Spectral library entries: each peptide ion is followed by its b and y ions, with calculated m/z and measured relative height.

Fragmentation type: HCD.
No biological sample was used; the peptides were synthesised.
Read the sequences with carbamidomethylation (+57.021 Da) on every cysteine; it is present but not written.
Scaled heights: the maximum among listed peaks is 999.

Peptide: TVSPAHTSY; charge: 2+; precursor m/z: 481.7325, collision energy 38
[182.081, 230] y1,[201.123, 999] b2,[269.113, 100] y2,[288.155, 140] b3
[338.158, 210] y6 2+,[370.161, 50] y3,[381.674, 20] y7 2+,[431.209, 40] y8 2+
[507.220, 490] y4,[578.257, 100] y5,[593.304, 10] b6,[675.310, 200] y6
[762.342, 330] y7

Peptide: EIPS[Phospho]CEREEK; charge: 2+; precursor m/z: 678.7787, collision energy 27
[147.113, 50] y1,[243.134, 150] b2,[276.155, 90] y2,[557.715, 999] y8 2+
[561.299, 50] y4,[614.257, 40] y9 2+,[850.372, 50] y6,[1114.423, 150] y8

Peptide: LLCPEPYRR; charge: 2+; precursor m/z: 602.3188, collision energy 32
[175.119, 559] y1,[227.175, 350] b2,[296.172, 190] y4 2+,[331.220, 40] y2
[387.206, 390] b3,[409.219, 529] y6 2+,[489.235, 999] y7 2+,[545.777, 310] y8 2+
[591.336, 440] y4,[613.301, 70] b5,[720.379, 30] y5,[817.432, 579] y6
[873.417, 20] b7,[977.462, 200] y7,[1029.519, 200] b8

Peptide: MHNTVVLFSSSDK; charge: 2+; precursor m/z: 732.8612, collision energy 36
[147.113, 130] y1,[262.140, 100] y2,[269.107, 999] b2,[349.172, 120] y3
[383.150, 170] b3,[436.204, 160] y4,[484.197, 60] b4,[523.236, 300] y5
[583.266, 70] b5,[667.341, 60] y12 2+,[670.304, 280] y6,[682.334, 60] b6
[783.388, 210] y7,[795.418, 20] b7,[882.457, 190] y8,[981.525, 110] y9
[1082.573, 110] y10,[1196.616, 180] y11

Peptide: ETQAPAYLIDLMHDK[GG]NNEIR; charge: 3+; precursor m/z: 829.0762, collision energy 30
[175.119, 30] y1,[231.098, 10] b2,[288.203, 40] y2,[359.156, 90] b3
[417.246, 30] y3,[430.193, 60] b4,[531.289, 10] y4,[570.281, 40] y8 2+
[635.802, 20] y9 2+,[645.331, 10] y5,[692.344, 40] y10 2+,[749.857, 70] y11 2+
[806.399, 120] y12 2+,[862.941, 160] y13 2+,[887.469, 60] y6,[944.473, 180] y14 2+
[979.991, 100] y15 2+,[1002.496, 90] y7,[1028.518, 999] y16 2+,[1064.036, 200] y17 2+
[1128.066, 30] y18 2+,[1139.555, 90] y8,[1270.596, 50] y9,[1383.680, 20] y10
[1498.707, 40] y11,[1611.791, 20] y12

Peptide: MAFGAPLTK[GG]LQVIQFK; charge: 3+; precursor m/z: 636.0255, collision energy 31
[147.113, 40] y1,[203.085, 260] b2,[294.181, 140] y2,[350.153, 50] b3
[407.175, 20] b4,[422.240, 120] y3,[478.212, 50] b5,[535.324, 140] y4
[559.340, 40] y8 2+,[575.265, 10] b6,[609.864, 90] y9 2+,[634.392, 140] y5
[666.406, 20] y10 2+,[714.932, 999] y11 2+,[750.451, 120] y12 2+,[762.451, 190] y6
[778.962, 130] y13 2+,[852.496, 240] y14 2+,[875.535, 170] y7,[888.014, 90] y15 2+
[1117.673, 80] y8,[1218.720, 100] y9,[1331.805, 30] y10,[1428.857, 70] y11

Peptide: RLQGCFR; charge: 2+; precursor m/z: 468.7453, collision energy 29
[175.119, 999] y1,[322.187, 90] y2,[398.251, 200] b3,[455.272, 100] b4
[539.240, 220] y4,[615.303, 579] b5,[667.298, 240] y5,[762.372, 509] b6
[780.382, 849] y6

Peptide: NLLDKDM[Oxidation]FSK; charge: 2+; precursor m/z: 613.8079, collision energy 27
[147.113, 170] y1,[228.134, 999] b2,[234.145, 210] y2,[341.218, 390] b3
[381.213, 70] y3,[386.189, 30] y6 2+,[443.702, 60] y7 2+,[456.245, 120] b4
[500.244, 759] y8 2+,[528.249, 220] y4,[540.755, 20] b9 2+,[556.786, 420] y9 2+
[584.340, 20] b5,[643.276, 200] y5,[699.367, 150] b6,[771.371, 300] y6
[846.403, 50] b7,[886.398, 799] y7,[993.471, 60] b8,[999.482, 979] y8
[1080.503, 60] b9,[1112.566, 10] y9

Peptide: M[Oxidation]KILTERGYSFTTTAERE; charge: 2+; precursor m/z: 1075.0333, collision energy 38
[148.060, 92] y1,[276.138, 171] b2,[304.162, 999] y2,[389.222, 237] b3
[433.204, 131] y3,[504.241, 223] y4,[605.289, 197] y5,[706.337, 250] y6
[709.339, 473] y12 2+,[773.860, 250] y13 2+,[807.384, 223] y7,[937.468, 223] y16 2+
[954.453, 184] y8,[1001.516, 552] y17 2+,[1041.485, 276] y9,[1204.548, 158] y10
[1261.570, 776] y11

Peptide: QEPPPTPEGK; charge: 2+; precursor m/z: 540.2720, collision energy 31
[204.134, 90] y2,[258.108, 190] b2,[314.669, 30] y6 2+,[355.161, 30] b3
[363.195, 220] y7 2+,[411.721, 999] y8 2+,[430.230, 120] y4,[628.330, 200] y6
[725.383, 310] y7,[822.436, 719] y8,[933.431, 20] b9

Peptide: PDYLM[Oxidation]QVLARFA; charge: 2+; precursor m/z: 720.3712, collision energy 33
[213.087, 959] b2,[237.123, 60] y2,[376.150, 999] b3,[393.224, 310] y3
[464.262, 440] y4,[476.258, 50] y8 2+,[489.234, 220] b4,[532.800, 20] y9 2+
[577.346, 639] y5,[602.313, 220] b10 2+,[614.331, 20] y10 2+,[636.270, 130] b5
[675.847, 50] b11 2+,[676.414, 400] y6,[764.328, 140] b6,[804.473, 669] y7
[863.397, 130] b7,[951.508, 559] y8,[976.481, 60] b8,[1047.518, 40] b9
[1064.592, 240] y9,[1227.655, 150] y10,[1342.682, 160] y11